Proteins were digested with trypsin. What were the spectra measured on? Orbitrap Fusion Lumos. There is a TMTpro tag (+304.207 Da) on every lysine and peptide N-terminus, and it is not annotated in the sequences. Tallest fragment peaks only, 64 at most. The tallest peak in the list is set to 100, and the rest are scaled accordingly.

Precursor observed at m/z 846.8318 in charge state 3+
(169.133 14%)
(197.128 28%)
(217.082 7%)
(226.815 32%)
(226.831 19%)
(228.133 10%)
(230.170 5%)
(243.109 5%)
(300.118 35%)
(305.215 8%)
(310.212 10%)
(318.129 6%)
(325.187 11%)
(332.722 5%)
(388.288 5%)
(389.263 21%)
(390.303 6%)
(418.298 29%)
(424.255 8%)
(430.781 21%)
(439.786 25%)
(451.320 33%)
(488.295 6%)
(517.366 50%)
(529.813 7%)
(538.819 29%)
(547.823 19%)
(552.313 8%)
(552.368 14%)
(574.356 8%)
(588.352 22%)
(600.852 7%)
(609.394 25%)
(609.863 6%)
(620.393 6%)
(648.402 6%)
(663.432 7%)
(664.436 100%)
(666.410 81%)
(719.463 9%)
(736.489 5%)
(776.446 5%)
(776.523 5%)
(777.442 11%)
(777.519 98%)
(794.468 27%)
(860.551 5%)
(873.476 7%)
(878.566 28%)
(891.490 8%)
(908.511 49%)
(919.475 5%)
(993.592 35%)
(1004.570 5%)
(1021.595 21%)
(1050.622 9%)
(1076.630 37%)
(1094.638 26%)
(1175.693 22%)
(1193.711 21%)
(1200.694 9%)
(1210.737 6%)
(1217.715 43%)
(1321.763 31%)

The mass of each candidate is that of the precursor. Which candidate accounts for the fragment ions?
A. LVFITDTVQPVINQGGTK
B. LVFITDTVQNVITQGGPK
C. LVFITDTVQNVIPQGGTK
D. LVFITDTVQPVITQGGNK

The answer is A, LVFITDTVQPVINQGGTK.

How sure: very high, 99%
Marked peaks: y1 at 451.320; y2 at 552.368; y3 at 609.394; y4 at 666.410; y5 at 794.468; y6 at 908.511; y7 at 1021.595; y9 at 1217.715; b1 at 418.298; b2 at 517.366; b3 at 664.436; b4 at 777.519; b5 at 878.566; b6 at 993.592; b7 at 1094.638; b8 at 1193.711; b9 at 1321.763; y4-H2O at 648.402; y5-NH3 at 777.442; y6-NH3 at 891.490; y7-NH3 at 1004.570; y9-NH3 at 1200.694; y9-NH3 2+ at 600.852; b5-H2O at 860.551; b7-H2O at 1076.630; b8-H2O at 1175.693; a1 at 390.303; int. PV-CO at 169.133; int. PV at 197.128; int. TD at 217.082; int. VQ at 228.133; int. NQ at 243.109; int. TDT-H2O at 300.118; int. PVI at 310.212; int. TDT at 318.129; int. VQP at 325.187; int. VQPV at 424.255; int. PVINQ at 552.313; cleaved tag at 305.215